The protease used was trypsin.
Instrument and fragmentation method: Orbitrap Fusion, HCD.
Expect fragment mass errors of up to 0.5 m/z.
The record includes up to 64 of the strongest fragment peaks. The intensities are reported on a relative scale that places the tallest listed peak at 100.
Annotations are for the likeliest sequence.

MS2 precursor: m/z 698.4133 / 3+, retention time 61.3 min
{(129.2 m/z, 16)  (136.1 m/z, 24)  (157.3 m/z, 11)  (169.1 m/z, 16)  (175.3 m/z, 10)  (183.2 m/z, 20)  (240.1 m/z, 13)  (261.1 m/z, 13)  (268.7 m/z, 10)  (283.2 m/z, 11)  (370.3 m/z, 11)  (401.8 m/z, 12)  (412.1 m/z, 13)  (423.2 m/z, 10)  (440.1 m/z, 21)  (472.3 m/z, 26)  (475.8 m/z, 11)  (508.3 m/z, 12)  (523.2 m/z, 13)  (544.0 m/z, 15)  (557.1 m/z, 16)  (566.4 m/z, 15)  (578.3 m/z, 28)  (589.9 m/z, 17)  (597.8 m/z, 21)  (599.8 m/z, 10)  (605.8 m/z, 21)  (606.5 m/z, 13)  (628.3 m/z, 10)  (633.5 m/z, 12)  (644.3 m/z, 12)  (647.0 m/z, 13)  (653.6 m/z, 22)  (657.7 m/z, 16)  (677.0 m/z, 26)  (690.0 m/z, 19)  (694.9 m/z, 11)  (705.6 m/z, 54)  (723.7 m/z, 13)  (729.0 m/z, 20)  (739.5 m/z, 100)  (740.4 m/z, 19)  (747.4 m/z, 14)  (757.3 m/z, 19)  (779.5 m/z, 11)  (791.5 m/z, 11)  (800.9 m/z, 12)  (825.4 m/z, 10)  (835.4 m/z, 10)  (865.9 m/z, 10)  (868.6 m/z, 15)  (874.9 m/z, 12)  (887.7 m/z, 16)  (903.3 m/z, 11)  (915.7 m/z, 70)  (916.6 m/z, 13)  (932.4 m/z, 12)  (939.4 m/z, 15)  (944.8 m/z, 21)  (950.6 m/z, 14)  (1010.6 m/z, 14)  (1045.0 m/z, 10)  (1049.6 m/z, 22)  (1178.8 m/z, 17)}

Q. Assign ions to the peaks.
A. 739.5 (y7) | 915.7 (b9) | 705.6 (b7) | 578.3 (b12++) | 472.3 (y4) | 740.4 (y7 iso1) | 1178.8 (y12) | 589.9 (y12++) | 868.6 (y8) | 1010.6 (y10) | 606.5 (a6) | 916.6 (b9 iso1) | 401.8 (b8++) | 694.9 (y14++) | 175.3 (y1)

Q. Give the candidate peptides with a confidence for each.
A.
#1 VLRPAPAPIPAAAEPAVPSIR (98%)

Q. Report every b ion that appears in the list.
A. b7, b8, b9 and b12.

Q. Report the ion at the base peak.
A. The ion observed at m/z 739.5 is y7. It represents the last 7 residues (PAVPSIR), charge 1+.

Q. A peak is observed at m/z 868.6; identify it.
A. m/z 868.6 is identified as y8, representing the last 8 residues (EPAVPSIR), charge 1+.

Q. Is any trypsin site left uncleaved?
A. The peptide contains none.